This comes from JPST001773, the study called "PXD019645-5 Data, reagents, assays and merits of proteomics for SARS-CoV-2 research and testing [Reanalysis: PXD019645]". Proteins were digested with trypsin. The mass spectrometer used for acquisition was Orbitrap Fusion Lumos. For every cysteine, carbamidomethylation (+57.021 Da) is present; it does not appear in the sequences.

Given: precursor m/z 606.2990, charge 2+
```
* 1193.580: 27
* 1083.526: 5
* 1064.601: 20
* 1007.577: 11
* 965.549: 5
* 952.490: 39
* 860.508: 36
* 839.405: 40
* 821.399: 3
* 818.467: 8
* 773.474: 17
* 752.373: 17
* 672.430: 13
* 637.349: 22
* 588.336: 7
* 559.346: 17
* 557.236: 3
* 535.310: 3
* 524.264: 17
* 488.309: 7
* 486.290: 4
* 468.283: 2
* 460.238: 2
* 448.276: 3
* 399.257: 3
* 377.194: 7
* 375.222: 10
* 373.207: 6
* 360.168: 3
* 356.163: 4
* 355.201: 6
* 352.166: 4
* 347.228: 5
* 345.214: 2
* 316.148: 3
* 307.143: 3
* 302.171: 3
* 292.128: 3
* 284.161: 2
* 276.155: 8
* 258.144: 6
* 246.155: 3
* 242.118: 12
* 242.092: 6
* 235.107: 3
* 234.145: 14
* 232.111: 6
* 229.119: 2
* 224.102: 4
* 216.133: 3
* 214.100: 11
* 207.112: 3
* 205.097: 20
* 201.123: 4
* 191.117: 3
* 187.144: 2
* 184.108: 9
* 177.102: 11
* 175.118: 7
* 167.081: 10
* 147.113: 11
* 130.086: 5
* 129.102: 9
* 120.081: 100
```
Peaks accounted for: 120.081 (Imm-F) | 175.118 (y1) | 201.123 (LS internal) | 229.119 (DL internal) | 232.111 (a2) | 242.092 (b2-H2O) | 246.155 (y2) | 316.148 (LSD internal) | 356.163 (b3-NH3) | 360.168 (y3-NH3) | 377.194 (y3) | 524.264 (y4) | 557.236 (b5-H2O) | 637.349 (y5) | 752.373 (y6) | 821.399 (y7-H2O) | 839.405 (y7) | 952.490 (y8) | 1083.526 (y9)
Potential peptides: {"QMLSDLFMAR": "firm"}
Calculated monoisotopic mass: 1210.5839 Da
Precursor mass error: -0.3 ppm
Intensity explained: 44%
Neutral mass: 1210.583 Da
Stretches of unproven order: none